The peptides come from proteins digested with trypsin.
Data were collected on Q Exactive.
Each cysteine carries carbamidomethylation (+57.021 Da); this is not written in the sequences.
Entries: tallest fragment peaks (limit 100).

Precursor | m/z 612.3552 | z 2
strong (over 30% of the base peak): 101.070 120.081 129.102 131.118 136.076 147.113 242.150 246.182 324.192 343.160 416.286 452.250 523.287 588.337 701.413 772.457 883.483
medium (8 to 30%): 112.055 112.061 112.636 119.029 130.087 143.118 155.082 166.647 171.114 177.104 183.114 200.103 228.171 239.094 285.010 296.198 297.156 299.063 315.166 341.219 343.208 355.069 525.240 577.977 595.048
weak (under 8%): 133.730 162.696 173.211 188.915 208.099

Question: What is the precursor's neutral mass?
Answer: Mass (neutral) 1222.696 Da, computed as (m/z − 1.00728) × 2.

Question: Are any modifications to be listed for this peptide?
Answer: Yes, it has cyclisation to pyroglutamate on the N-terminus.

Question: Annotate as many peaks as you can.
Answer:
147.113 → y1
246.182 → y2
416.286 → y4
588.337 → y6
701.413 → y7
772.457 → y8
324.192 → b3
452.250 → b4
523.287 → b5
129.102 → y1-H2O
130.087 → y1-NH3
228.171 → y2-H2O
883.483 → y9-NH3
183.114 → a2
296.198 → a3
143.118 → LG-CO internal
171.114 → LG internal
200.103 → QA internal
242.150 → LQ internal
341.219 → VLQ internal
343.160 → LGDG internal
101.070 → immonium Q

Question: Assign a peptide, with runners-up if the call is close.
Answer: (pyro)-QVLQALGDGIVK
Confidence in the match: secure